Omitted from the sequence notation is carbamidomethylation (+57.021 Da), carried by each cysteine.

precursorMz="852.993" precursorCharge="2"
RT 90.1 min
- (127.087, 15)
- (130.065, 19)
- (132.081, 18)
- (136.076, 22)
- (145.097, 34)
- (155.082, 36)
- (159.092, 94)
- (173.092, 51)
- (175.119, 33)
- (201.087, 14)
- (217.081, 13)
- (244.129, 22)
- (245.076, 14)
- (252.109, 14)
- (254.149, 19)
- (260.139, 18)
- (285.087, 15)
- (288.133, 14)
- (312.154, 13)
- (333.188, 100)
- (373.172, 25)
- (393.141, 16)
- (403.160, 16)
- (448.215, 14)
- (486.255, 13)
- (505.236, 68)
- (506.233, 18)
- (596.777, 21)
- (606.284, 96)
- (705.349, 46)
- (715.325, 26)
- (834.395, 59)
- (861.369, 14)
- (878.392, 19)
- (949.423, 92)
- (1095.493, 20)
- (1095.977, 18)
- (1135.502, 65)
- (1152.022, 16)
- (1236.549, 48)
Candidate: not identified
Neutral mass: 1703.971 Da

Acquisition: Protease used: trypsin. Fragmentation: HCD; instrument: Q Exactive HF-X.